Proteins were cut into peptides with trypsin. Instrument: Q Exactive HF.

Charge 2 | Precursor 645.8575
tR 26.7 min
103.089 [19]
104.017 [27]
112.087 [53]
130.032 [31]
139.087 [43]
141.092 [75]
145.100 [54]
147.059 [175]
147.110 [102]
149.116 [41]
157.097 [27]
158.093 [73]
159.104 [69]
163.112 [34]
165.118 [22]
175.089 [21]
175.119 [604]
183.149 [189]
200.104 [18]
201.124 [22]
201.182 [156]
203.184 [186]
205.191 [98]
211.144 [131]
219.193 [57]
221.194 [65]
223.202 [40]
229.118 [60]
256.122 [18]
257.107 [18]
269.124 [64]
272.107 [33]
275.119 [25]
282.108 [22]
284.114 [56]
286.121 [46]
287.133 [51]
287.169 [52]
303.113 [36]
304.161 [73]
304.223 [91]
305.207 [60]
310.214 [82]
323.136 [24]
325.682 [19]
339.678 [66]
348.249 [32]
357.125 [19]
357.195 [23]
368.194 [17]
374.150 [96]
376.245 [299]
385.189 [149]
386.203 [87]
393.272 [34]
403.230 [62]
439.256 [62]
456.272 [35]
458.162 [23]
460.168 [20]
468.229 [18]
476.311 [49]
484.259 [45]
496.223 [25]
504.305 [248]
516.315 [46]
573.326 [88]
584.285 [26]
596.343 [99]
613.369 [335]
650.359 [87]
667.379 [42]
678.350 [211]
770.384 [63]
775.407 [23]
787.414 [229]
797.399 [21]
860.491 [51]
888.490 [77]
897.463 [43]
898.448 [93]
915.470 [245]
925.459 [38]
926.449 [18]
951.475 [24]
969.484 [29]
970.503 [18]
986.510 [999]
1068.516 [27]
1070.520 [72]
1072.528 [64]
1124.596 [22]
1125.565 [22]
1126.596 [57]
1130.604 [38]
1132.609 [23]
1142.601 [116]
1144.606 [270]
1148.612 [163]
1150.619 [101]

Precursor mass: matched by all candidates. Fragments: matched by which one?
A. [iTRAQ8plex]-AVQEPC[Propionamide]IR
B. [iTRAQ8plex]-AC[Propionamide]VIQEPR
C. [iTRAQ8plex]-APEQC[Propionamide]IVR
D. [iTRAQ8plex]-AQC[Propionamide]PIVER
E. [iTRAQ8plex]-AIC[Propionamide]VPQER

D.

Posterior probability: 90%
Explained peaks: 112.087 -> R-NH3 immonium | 158.093 -> y1-NH3 | 175.119 -> y1 | 287.133 -> y2-NH3 | 304.161 -> y2 | 310.214 -> int PIV | 376.245 -> b1 | 385.189 -> int C[Propionamide]PI | 386.203 -> y3-NH3 | 403.230 -> y3 | 439.256 -> int PIVE | 476.311 -> a2 | 484.259 -> int C[Propionamide]PIV | 504.305 -> b2 | 516.315 -> y4 | 596.343 -> y5-NH3 | 613.369 -> y5 | 650.359 -> a3 | 678.350 -> b3 | 770.384 -> y6-NH3 | 775.407 -> b4 | 787.414 -> y6 | 860.491 -> a5 | 888.490 -> b5 | 897.463 -> y7-H2O | 898.448 -> y7-NH3 | 915.470 -> y7